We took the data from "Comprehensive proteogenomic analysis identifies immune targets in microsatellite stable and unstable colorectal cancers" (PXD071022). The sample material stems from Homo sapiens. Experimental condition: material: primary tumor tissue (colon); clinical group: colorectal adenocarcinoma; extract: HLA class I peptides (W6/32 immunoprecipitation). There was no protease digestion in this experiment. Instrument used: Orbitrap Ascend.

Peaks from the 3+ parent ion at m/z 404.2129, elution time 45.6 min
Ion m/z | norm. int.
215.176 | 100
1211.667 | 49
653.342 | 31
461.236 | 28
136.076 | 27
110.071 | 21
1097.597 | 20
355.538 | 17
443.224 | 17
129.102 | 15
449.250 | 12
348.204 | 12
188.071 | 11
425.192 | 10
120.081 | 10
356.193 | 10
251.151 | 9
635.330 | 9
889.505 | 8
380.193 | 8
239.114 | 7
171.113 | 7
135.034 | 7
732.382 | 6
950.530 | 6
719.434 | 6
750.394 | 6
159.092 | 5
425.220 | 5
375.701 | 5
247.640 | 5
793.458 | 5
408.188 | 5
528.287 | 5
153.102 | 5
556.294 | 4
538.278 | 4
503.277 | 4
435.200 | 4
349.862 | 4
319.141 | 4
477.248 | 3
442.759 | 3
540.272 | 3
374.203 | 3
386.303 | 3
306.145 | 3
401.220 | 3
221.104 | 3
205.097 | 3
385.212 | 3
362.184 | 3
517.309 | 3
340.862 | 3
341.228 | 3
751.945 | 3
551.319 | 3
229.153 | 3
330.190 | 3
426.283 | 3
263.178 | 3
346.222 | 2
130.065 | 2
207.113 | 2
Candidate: KSASSPPLHTW - 99%
Formula: C55H83N15O16 | Precursor error: +2.2 ppm | Matched intensity: 32% | Cleavages seen: 6 of 10 | Source protein: High affinity immunoglobulin epsilon receptor subunit beta (MS4A2, Q01362) | Protein positions: 40-50 | Order not fixed by the main ion series: K1-S4, L8-H9
Fragment annotation:
- 110.071: imm H
- 159.092: imm W
- 205.097: y1
- 306.145: y2
- 348.204: internal PLH
- 356.193: b4-H2O
- 374.203: b4
- 375.701: y6++
- 425.192: y3-H2O
- 443.224: b5-H2O
- 449.250: internal PLHT
- 461.236: b5
- 538.278: y4-H2O
- 540.272: b6-H2O
- 556.294: y4
- 635.330: y5-H2O
- 653.342: y5
- 732.382: y6-H2O
- 750.394: y6